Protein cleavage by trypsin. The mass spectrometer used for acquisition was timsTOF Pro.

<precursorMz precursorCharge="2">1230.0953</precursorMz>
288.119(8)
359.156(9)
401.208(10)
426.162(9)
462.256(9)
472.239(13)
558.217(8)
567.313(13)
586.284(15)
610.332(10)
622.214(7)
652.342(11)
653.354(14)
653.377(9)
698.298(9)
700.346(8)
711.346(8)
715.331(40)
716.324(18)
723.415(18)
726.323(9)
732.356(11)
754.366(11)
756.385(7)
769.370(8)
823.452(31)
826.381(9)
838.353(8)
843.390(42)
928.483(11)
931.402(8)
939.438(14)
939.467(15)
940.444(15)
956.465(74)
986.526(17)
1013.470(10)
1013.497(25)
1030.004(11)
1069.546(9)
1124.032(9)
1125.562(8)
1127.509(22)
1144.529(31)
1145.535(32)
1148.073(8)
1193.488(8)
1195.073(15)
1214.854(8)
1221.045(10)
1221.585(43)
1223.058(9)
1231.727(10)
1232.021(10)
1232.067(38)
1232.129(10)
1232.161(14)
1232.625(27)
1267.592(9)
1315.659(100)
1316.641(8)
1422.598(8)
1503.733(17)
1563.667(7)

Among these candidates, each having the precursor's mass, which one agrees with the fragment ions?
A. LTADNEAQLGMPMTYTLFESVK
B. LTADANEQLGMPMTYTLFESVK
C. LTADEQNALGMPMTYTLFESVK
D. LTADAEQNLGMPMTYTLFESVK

B fits best.

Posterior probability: 0.99
Peak identities:
mz,ion
288.119,internal TAD
359.156,internal TADA
401.208,b4
462.256,y4
472.239,b5
586.284,b6
698.298,b7-NH3
715.331,b7
823.452,y7
843.390,b8
939.438,b9-NH3
940.444,b9-NH3 M+1
956.465,b9
986.526,y8
1013.497,b10
1030.004,y18++
1069.546,y9-H2O
1127.509,b11-NH3
1144.529,b11
1145.535,b11 M+1
1221.585,precursor-NH3++
1315.659,y11
1503.733,y13